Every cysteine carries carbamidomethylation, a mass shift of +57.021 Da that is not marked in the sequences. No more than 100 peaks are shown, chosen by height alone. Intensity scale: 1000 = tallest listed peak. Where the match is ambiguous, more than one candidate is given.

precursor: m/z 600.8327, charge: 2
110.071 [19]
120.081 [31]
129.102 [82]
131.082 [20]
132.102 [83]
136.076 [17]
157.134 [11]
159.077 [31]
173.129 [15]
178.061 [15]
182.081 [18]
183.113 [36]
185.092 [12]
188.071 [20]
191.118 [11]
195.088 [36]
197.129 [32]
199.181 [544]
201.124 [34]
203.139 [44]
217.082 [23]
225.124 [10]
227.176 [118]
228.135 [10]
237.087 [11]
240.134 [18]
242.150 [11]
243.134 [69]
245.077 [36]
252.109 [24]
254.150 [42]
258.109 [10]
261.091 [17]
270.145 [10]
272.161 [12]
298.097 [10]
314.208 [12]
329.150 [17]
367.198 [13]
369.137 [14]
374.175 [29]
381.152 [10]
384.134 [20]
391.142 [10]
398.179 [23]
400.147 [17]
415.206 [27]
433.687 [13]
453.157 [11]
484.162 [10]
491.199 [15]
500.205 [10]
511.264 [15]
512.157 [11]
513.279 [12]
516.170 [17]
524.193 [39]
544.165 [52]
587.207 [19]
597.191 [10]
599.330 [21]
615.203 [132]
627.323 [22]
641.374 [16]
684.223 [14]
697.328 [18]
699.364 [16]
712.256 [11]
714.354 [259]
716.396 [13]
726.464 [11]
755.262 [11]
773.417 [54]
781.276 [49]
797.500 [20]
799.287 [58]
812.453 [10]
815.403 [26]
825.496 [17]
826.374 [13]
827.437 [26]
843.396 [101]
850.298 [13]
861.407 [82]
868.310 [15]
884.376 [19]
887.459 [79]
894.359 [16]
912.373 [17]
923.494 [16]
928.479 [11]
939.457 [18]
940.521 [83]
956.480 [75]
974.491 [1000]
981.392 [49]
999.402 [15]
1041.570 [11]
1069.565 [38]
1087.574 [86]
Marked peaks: y1 = 132.10 | y6 = 716.40 | y7 = 773.42 | y8 = 887.46 | y9 = 974.49 | y10 = 1087.57 | b2 = 227.18 | b3 = 314.21 | b6 = 641.37 | b8 = 825.50 | b9 = 940.52 | b10 = 1069.57 | y2-H2O = 243.13 | y6-NH3 = 699.36 | y9-H2O = 956.48 | b9-NH3 = 923.49 | a2 = 199.18 | a8 = 797.50 | a10 = 1041.57 | IS-CO internal = 173.13 | IS-H2O internal = 183.11 | IS internal = 201.12 | DE-CO internal = 217.08 | DE internal = 245.08 | SNGR internal = 415.21
Possible sequences:
1) LISNGRLADEL [low]
2) LISNGRIADEL [low]
The sequence fits with Ile and with Leu.

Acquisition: Organism: Caenorhabditis elegans. Sample conditions: strain: syp-4::ha(ie29); gfp::cosa-1(meIs8); genotype: HA-tagged SYP-4, GFP-tagged COSA-1; material: meiotic nuclei from germline; time: young adult (48 hours after L1); medium: peptone-enriched nematode growth medium with E. coli OP50; treatment: bait: anti-HA antibody (SYP-4::HA); extract: anti-HA immunoprecipitation, in-gel digestion. Digested with chymotrypsin.